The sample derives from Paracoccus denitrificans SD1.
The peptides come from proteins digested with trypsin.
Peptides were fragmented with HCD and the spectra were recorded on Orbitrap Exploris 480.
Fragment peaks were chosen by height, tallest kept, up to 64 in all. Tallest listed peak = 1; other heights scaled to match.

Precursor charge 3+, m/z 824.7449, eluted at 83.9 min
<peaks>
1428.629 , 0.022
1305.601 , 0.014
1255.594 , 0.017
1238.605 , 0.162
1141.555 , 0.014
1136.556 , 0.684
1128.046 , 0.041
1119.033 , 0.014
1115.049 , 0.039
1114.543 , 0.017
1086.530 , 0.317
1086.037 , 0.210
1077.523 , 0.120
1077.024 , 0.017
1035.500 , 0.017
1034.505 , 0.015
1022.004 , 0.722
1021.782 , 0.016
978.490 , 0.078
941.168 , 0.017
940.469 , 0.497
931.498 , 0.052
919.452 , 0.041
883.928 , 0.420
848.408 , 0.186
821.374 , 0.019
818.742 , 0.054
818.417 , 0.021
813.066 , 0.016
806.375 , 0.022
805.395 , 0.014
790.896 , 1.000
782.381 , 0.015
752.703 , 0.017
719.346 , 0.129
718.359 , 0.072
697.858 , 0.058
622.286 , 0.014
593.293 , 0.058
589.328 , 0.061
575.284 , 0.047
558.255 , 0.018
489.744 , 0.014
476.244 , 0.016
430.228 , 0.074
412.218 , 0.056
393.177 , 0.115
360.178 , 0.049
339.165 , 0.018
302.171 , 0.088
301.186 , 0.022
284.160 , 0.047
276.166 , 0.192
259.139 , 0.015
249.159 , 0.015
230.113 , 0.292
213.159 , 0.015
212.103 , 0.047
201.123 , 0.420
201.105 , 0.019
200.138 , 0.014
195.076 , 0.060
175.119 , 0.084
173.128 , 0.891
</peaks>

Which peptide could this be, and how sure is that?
{"TVTQYLADWRPYPYEIAETR": "99%"}

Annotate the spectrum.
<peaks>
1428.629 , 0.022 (none)
1305.601 , 0.014 (none)
1255.594 , 0.017 (none)
1238.605 , 0.162 (y10)
1141.555 , 0.014 (y9)
1136.556 , 0.684 (y18^2+)
1128.046 , 0.041 (y18-NH3^2+)
1119.033 , 0.014 (none)
1115.049 , 0.039 (none)
1114.543 , 0.017 (none)
1086.530 , 0.317 (y17^2+ 13C)
1086.037 , 0.210 (y17^2+)
1077.523 , 0.120 (y17-NH3^2+)
1077.024 , 0.017 (y17-H2O^2+)
1035.500 , 0.017 (none)
1034.505 , 0.015 (b17^2+)
1022.004 , 0.722 (y16^2+)
1021.782 , 0.016 (none)
978.490 , 0.078 (y8)
941.168 , 0.017 (none)
940.469 , 0.497 (y15^2+)
931.498 , 0.052 (none)
919.452 , 0.041 (none)
883.928 , 0.420 (y14^2+)
848.408 , 0.186 (y13^2+)
821.374 , 0.019 (none)
818.742 , 0.054 (parent-H2O^3+)
818.417 , 0.021 (none)
813.066 , 0.016 (none)
806.375 , 0.022 (none)
805.395 , 0.014 (none)
790.896 , 1.000 (y12^2+)
782.381 , 0.015 (y12-NH3^2+)
752.703 , 0.017 (none)
719.346 , 0.129 (none)
718.359 , 0.072 (none)
697.858 , 0.058 (y11^2+)
622.286 , 0.014 (none)
593.293 , 0.058 (b5)
589.328 , 0.061 (y5)
575.284 , 0.047 (b5-H2O)
558.255 , 0.018 (none)
489.744 , 0.014 (y8^2+)
476.244 , 0.016 (y4)
430.228 , 0.074 (b4)
412.218 , 0.056 (b4-H2O)
393.177 , 0.115 (internal-TQY)
360.178 , 0.049 (none)
339.165 , 0.018 (none)
302.171 , 0.088 (b3)
301.186 , 0.022 (none)
284.160 , 0.047 (b3-H2O)
276.166 , 0.192 (y2)
259.139 , 0.015 (y2-NH3)
249.159 , 0.015 (none)
230.113 , 0.292 (y4-NH3^2+)
213.159 , 0.015 (none)
212.103 , 0.047 (none)
201.123 , 0.420 (b2)
201.105 , 0.019 (none)
200.138 , 0.014 (none)
195.076 , 0.060 (none)
175.119 , 0.084 (y1)
173.128 , 0.891 (a2)
</peaks>

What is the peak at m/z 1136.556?
The peak at m/z 1136.556 is y18^2+: the last 18 residues (TQYLADWRPYPYEIAETR), charge 2+.

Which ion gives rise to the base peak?
The signal at m/z 790.896 corresponds to y12^2+, namely the last 12 residues (WRPYPYEIAETR), charge 2+.

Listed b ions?
b2, b3, b4, b5 and b17.

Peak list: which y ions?
y1, y2, y4, y5, y8, y9, y10, y11, y12, y13, y14, y15, y16, y17 and y18.